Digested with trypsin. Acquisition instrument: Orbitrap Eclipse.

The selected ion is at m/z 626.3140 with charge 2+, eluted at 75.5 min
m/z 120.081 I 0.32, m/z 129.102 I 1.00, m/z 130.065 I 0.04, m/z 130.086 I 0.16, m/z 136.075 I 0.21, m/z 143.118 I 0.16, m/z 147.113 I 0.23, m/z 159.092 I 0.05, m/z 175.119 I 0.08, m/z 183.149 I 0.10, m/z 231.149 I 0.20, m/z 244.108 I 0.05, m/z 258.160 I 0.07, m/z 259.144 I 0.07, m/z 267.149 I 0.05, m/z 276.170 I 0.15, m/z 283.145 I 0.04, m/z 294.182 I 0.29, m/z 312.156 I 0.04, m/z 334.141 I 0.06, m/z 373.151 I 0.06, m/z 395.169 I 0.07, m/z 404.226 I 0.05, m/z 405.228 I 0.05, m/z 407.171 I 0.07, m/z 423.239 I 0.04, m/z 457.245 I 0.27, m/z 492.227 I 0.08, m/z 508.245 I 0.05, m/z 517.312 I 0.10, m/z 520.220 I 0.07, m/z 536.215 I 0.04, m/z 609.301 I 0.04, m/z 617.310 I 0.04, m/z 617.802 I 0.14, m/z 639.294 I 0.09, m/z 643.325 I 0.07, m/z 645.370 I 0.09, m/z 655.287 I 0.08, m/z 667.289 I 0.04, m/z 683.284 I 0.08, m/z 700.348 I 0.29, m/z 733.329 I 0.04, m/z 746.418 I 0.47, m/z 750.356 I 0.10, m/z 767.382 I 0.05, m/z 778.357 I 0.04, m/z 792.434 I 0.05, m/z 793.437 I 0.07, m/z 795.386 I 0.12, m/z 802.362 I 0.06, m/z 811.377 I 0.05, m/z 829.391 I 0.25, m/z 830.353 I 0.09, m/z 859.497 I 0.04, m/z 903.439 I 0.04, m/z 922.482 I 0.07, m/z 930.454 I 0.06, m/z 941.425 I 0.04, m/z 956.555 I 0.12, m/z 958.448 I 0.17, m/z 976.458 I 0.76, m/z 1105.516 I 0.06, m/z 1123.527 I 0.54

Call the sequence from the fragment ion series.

Since the precursor at m/z 626.3140 has charge 2+, its neutral mass is 1250.613 Da.

Start at 19.018 (water plus a proton) and follow the y series from the C-terminus:
y1 147.113: +128.095 = K
y2 294.182: +147.069 = F
y3 457.245: +163.063 = Y
y4 643.325: +186.080 = W
y5 700.348: +57.023 = G
y6 829.391: +129.043 = E
y7 976.458: +147.067 = F
y8 1123.527: +147.069 = F
MH+ minus the last y ion: 128.09 = K

The b ladder begins at 1.007 (a proton) and is read from the N-terminus:
b2 276.170: +275.163 = perhaps F + K (order unknown)
b3 423.239: +147.069 = F
b 609.301: +186.062 = perhaps W, or A + D, or E + G (order unknown)
b 795.386: +186.085 = W
b 958.448: +163.062 = Y
b 1105.516: +147.068 = F
End of the b ladder to MH+ - H2O: 128.09 = K

The peptide assignment is KFFEGWYFK, for which the calculated mass is 1250.612 Da.

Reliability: firm
Peaks accounted for:
mz,ion
129.102,y1-18
976.458,y7
1123.527,y8
120.081,immonium F
700.348,y5
294.182,y2
457.245,y3
829.391,y6
147.113,y1
136.075,immonium Y
958.448,b7
130.086,y1-17
276.170,b2
617.802,precursor-17^2
795.386,b6
520.220,internal FEGW
259.144,b2-17
407.171,internal GWY
643.325,y4
258.160,b2-18
1105.516,b8
930.454,a7
373.151,internal EGW
334.141,internal FEG
811.377,y6-18
405.228,b3-18
159.092,immonium W
244.108,internal GW
423.239,b3
536.215,internal EGWY
617.310,precursor-18^2
941.425,b7-17
609.301,b5
778.357,b6-17